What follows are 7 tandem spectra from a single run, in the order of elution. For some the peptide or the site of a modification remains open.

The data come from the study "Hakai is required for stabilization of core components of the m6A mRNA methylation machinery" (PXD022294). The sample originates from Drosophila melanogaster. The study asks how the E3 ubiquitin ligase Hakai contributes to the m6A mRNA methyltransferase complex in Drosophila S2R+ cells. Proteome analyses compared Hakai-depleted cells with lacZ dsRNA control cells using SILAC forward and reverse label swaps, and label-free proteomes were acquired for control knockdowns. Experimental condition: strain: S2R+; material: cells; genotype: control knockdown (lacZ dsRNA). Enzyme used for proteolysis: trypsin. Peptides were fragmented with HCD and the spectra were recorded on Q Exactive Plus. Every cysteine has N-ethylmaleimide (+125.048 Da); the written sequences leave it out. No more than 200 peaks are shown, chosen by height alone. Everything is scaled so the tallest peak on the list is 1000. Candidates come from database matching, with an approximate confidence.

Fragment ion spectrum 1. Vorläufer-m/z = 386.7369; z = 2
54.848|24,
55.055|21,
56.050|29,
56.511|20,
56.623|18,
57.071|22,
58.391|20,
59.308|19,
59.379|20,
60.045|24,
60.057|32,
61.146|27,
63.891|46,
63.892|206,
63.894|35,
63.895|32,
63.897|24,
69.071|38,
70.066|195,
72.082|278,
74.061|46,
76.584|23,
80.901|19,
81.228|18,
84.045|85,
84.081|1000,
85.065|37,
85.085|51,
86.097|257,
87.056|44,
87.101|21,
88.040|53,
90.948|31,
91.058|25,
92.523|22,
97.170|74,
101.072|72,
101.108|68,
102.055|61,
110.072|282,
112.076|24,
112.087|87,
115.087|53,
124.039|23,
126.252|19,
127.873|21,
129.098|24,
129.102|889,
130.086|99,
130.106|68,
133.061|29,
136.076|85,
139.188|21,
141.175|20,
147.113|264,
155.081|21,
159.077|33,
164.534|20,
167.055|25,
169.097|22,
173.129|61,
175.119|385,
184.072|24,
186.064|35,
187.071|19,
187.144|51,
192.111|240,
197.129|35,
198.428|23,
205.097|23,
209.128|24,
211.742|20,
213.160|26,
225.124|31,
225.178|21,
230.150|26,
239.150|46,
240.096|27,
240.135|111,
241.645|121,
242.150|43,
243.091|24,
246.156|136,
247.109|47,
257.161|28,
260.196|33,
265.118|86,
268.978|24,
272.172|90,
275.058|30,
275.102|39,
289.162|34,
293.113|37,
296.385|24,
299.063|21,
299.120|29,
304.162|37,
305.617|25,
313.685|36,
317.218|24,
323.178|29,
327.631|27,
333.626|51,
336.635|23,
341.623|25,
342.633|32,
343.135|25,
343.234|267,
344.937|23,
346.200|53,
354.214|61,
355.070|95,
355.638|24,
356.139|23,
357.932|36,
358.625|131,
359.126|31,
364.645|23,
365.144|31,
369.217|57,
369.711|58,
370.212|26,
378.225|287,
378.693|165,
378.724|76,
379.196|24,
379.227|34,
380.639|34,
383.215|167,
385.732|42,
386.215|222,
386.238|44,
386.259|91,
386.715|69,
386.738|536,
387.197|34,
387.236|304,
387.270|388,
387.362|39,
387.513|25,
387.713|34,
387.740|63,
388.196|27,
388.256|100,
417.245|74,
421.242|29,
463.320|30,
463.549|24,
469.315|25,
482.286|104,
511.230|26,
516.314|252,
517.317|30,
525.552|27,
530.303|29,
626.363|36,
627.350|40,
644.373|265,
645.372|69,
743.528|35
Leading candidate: KQPGSKK, probability 25%
Ion assignments: 60.045 -> imm S, 70.066 -> imm P, 84.045 -> imm Q-NH3, 84.081 -> imm K-NH3, 85.085 -> imm K-NH3 isotope, 101.072 -> imm Q, 101.108 -> a1, 129.102 -> y1-H2O, 130.086 -> y1-NH3, 130.106 -> y1-H2O isotope, 147.113 -> y1, 239.150 -> b2-H2O, 240.135 -> b2-NH3, 257.161 -> b2, 313.685 -> b6^2, 354.214 -> b3, 378.225 -> precursor-NH3^2, 378.724 -> precursor-NH3^2 isotope, 379.227 -> precursor-NH3^2 2nd isotope, 386.738 -> precursor^2, 387.236 -> precursor^2 isotope, 516.314 -> y5, 517.317 -> y5 isotope, 626.363 -> b6, 627.350 -> y6-NH3, 644.373 -> y6, 645.372 -> y6 isotope

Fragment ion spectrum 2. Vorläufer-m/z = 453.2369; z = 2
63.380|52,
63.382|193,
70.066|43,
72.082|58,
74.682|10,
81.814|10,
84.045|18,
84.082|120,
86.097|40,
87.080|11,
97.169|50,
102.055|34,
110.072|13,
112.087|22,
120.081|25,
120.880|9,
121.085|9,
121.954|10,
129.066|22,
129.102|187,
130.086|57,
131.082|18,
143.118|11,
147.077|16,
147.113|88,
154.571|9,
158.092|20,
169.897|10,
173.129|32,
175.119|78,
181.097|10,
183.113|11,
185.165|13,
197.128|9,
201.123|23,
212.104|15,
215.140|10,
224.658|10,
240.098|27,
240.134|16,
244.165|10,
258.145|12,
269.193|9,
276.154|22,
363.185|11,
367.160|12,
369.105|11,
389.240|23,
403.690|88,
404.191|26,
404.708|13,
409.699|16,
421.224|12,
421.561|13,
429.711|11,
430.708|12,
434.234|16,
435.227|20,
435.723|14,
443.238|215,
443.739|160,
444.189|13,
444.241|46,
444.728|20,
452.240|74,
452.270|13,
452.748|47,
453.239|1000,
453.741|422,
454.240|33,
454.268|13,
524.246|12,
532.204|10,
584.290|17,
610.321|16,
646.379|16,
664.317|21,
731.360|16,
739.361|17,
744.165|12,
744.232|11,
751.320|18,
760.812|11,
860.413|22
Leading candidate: none found

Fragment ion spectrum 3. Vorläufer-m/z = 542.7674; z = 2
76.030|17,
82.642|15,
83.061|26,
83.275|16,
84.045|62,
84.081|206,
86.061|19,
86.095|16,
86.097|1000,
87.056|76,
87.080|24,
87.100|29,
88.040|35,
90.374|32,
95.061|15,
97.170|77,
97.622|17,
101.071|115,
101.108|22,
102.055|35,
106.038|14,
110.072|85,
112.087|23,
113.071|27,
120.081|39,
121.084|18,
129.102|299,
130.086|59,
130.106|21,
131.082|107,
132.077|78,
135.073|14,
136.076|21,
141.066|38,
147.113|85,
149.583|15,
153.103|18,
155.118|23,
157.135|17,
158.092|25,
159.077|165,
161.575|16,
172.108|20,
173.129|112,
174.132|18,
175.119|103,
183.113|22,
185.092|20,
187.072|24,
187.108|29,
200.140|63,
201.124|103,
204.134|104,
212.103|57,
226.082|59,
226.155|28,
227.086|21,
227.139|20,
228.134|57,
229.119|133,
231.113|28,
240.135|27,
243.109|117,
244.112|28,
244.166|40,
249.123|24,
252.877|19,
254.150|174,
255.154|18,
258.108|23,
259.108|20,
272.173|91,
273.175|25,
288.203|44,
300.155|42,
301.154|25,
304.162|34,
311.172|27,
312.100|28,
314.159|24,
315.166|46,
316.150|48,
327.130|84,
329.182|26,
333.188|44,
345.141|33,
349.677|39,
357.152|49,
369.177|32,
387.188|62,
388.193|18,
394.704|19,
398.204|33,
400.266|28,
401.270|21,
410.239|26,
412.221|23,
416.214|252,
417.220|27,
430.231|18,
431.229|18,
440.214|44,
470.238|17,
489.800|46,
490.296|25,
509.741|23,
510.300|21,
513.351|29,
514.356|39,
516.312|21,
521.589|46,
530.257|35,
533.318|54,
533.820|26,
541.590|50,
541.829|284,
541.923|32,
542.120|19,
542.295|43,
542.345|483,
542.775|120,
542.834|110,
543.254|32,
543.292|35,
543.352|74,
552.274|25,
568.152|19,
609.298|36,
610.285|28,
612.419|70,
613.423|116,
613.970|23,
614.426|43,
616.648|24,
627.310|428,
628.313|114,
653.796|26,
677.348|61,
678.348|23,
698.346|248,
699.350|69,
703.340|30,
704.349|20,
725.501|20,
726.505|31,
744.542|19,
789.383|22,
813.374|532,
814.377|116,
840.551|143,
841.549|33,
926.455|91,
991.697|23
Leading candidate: no peptide assigned

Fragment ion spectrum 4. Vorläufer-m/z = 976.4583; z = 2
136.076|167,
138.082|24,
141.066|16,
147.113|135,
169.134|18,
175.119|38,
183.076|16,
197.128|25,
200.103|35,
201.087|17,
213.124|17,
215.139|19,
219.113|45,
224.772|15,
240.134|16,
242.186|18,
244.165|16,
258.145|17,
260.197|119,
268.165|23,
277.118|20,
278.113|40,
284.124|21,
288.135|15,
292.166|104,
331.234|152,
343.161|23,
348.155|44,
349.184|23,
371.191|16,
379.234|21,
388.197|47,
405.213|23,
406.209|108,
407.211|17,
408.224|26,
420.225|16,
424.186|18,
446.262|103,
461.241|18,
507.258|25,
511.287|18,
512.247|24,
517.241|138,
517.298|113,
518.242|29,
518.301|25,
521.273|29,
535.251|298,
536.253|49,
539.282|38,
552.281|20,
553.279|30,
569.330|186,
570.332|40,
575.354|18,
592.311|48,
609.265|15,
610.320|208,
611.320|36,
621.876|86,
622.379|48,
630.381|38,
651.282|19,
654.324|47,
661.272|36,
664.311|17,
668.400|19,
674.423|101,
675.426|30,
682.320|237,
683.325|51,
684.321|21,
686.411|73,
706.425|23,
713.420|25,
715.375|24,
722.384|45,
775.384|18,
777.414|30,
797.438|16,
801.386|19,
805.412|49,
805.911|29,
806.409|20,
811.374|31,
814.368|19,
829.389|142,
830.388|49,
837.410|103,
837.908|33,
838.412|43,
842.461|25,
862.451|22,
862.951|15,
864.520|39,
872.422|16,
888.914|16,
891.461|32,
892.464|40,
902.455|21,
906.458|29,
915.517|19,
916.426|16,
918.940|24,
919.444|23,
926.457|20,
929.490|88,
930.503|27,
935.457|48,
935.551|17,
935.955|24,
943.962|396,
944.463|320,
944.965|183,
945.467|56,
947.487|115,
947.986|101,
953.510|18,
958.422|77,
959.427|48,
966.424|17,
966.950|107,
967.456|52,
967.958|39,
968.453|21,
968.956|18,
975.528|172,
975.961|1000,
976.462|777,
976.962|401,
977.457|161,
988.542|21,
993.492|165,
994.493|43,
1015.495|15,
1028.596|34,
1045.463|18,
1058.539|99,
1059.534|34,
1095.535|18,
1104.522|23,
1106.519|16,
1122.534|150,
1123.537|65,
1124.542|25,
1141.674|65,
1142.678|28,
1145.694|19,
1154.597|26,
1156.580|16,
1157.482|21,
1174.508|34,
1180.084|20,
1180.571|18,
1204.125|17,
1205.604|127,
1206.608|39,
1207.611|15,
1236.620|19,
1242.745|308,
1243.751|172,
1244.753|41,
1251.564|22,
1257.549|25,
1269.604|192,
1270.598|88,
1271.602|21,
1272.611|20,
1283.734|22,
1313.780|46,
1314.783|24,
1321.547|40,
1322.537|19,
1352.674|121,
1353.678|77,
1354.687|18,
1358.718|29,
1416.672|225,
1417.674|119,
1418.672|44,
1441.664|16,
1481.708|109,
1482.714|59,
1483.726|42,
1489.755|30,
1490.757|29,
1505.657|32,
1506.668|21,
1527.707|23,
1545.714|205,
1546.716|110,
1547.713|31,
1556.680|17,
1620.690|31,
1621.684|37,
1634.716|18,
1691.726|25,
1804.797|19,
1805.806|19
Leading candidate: no peptide assigned
Several fragments fit a peptide of similar m/z: GGYKEFFESEM(ox)IADALK, charge 2, m/z 975.96; its peaks: 147.113 -> y1, 260.197 -> y2, 278.113 -> b3, 331.234 -> y3, 406.209 -> b4, 446.262 -> y4, 517.298 -> y5, 535.251 -> b5, 630.381 -> y6, 682.320 -> b6, 777.414 -> y7, 829.389 -> b7, 906.458 -> y8, 993.492 -> y9, 1045.463 -> b9, 1122.534 -> y10, 1174.508 -> b10, 1269.604 -> y11, 1321.547 -> b11, 1416.672 -> y12, 1505.657 -> b13, 1545.714 -> y13, 1620.690 -> b14, 1691.726 -> b15

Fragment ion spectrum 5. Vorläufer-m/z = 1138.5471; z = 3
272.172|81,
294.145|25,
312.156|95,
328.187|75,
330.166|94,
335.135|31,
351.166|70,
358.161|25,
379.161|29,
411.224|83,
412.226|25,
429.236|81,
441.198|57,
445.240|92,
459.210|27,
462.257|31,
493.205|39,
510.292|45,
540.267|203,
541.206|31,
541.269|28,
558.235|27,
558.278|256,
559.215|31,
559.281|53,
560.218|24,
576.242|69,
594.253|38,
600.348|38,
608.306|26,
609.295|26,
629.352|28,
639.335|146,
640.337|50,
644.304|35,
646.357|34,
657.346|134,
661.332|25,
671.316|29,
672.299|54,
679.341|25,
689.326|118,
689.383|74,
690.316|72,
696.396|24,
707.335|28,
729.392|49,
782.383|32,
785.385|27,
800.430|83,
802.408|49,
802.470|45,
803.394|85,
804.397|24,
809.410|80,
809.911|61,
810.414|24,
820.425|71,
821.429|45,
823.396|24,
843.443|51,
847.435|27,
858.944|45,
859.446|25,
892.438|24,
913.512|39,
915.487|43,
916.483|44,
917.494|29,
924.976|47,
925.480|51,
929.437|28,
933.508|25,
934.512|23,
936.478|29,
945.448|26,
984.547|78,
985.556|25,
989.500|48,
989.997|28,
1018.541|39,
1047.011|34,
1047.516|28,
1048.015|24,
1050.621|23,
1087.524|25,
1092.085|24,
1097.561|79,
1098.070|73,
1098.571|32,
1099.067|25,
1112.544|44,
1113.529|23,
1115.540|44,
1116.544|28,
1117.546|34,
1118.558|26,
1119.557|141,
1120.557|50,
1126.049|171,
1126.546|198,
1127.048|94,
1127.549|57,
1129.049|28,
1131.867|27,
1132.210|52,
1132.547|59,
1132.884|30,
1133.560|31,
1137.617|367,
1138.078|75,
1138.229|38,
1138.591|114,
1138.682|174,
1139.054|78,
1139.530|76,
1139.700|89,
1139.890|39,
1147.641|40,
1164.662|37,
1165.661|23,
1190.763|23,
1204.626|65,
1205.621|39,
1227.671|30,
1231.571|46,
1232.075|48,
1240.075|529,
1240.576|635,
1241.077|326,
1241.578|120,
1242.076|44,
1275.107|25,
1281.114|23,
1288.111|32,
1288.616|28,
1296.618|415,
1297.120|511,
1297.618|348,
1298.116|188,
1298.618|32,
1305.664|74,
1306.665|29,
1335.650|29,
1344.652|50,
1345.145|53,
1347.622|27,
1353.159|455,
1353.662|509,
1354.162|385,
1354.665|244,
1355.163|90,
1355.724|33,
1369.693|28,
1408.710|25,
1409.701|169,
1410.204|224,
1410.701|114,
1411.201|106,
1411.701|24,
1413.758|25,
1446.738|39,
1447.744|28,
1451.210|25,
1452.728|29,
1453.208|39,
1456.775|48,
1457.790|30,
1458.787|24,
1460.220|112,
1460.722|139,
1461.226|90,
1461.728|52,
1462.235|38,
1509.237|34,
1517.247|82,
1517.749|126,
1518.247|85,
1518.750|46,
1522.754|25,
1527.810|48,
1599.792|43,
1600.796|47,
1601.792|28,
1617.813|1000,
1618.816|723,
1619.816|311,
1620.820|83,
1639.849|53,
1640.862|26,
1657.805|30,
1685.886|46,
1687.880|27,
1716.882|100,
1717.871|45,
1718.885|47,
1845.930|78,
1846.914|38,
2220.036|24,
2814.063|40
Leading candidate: unknown

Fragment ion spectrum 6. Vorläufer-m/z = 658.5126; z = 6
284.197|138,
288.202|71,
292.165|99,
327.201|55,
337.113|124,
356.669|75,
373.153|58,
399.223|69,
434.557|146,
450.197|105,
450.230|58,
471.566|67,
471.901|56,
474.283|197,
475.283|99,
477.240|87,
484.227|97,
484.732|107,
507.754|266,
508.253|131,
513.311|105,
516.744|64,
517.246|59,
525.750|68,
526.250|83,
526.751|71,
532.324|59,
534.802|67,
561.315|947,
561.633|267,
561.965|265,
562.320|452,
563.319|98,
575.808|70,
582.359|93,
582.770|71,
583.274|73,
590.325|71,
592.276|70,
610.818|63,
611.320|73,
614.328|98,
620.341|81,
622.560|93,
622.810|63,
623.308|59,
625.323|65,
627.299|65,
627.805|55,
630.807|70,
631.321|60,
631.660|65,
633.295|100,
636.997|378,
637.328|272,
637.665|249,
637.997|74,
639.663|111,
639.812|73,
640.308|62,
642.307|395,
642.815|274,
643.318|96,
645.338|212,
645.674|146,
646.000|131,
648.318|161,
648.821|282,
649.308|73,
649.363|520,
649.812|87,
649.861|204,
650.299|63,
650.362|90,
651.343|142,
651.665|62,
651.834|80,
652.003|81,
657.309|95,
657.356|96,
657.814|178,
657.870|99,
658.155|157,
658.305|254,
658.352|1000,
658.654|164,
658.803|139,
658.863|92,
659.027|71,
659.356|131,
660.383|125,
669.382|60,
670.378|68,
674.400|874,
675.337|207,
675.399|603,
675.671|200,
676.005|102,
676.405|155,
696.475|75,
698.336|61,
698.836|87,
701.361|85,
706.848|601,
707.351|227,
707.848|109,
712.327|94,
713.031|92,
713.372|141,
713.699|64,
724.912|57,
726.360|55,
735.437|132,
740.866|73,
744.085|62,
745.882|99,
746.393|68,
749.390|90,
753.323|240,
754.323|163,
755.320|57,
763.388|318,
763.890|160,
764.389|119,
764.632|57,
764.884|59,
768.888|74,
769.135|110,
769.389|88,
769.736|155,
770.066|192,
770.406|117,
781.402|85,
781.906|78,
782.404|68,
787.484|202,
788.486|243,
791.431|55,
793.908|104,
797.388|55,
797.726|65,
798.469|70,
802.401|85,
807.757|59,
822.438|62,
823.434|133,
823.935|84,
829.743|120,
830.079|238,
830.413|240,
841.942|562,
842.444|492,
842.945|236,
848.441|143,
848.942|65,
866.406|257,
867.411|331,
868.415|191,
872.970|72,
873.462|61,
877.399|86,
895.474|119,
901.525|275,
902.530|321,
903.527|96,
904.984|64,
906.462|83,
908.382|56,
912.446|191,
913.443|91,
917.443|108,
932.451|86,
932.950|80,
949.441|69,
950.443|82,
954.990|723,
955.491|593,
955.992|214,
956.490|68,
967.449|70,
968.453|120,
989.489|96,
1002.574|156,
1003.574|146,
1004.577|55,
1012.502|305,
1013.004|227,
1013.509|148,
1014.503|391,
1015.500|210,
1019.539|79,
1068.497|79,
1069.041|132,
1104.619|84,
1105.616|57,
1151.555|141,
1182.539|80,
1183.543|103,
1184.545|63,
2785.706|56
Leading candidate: not identified
Several fragments fit a peptide of similar m/z: KM(ox)QYEGLTTNLLSWIR, charge 3, m/z 657.01; its peaks: 288.202 -> y2, 474.283 -> y3, 561.315 -> y4, 674.400 -> y5, 753.323 -> b6, 787.484 -> y6, 866.406 -> b7, 901.525 -> y7, 967.449 -> b8, 1002.574 -> y8, 1068.497 -> b9, 1182.539 -> b10

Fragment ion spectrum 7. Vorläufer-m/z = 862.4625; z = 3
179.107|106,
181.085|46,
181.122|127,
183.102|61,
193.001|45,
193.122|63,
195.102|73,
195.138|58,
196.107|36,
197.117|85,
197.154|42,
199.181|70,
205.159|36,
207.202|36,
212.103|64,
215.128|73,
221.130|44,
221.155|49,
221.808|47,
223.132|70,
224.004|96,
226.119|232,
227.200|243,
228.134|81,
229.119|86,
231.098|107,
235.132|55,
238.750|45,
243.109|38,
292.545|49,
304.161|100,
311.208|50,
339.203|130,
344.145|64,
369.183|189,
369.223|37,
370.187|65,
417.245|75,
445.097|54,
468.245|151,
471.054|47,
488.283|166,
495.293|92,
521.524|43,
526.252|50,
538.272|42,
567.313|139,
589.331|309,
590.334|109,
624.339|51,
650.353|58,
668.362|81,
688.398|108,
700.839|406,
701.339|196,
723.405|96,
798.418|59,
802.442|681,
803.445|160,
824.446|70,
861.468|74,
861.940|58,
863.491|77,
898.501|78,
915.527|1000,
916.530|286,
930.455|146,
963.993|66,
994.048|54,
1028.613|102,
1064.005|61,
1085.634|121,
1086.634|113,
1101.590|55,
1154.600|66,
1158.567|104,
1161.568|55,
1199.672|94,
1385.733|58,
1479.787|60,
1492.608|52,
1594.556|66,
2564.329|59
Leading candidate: no peptide assigned
Several fragments fit a peptide of similar m/z: GVPQIEVTFDIDANGILNVTALER, charge 3, m/z 862.12; its peaks: 304.161 -> y2, 417.245 -> y3, 488.283 -> y4, 495.293 -> b5, 589.331 -> y5, 624.339 -> b6, 688.398 -> y6, 723.405 -> b7, 802.442 -> y7, 824.446 -> b8, 915.527 -> y8, 1028.613 -> y9, 1085.634 -> y10, 1199.672 -> y11, 1385.733 -> y13